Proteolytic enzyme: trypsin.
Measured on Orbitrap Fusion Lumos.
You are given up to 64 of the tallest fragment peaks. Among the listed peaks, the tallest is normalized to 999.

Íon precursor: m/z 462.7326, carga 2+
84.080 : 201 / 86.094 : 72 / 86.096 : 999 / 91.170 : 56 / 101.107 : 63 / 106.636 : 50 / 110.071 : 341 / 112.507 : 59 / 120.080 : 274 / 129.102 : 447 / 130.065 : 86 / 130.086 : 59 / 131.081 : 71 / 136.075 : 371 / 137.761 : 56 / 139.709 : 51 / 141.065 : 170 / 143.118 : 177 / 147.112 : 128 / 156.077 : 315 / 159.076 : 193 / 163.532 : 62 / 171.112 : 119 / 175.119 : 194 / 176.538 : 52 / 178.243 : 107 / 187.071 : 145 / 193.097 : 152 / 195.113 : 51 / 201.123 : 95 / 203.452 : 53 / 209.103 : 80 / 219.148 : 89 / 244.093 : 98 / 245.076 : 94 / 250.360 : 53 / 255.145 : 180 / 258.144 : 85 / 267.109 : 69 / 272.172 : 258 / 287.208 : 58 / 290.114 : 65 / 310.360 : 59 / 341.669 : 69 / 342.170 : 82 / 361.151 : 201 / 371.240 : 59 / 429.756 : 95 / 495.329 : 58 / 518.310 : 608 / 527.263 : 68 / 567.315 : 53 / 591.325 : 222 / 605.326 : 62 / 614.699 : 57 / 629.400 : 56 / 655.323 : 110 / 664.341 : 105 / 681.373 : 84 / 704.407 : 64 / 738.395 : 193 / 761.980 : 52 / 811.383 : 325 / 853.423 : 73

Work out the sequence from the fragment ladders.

Charge 2+ and m/z 462.7326 put the neutral mass of the precursor at 923.451 Da.

y ions in order from the C-terminus, measured from water plus a proton (19.018):
y1 175.119: +156.101 = R
y2 272.172: +97.053 = P
y3 371.240: +99.068 = V
y4 518.310: +147.070 = F
y5 681.373: +163.063 = Y
y6 738.395: +57.022 = G
y7 853.423: +115.028 = D
Whole peptide (MH+) minus the last y ion: 71.03 = A

b series read N-terminus first; origin at a proton (1.007):
b 187.071: +186.064 = a gap that fits W, or A + D, or E + G (order open)
b 244.093: +57.022 = G

The matched peptide is ADGYFVPR, calculated mass 923.450 Da.

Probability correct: 99%
What each peak is: y1 (175.119) | y2 (272.172) | y3 (371.240) | y4 (518.310) | y5 (681.373) | y6 (738.395) | y7 (853.423) | b2 (187.071) | b3 (244.093) | y2-NH3 (255.145) | y5-NH3 (664.341) | a2 (159.076) | imm. F (120.080) | imm. Y (136.075)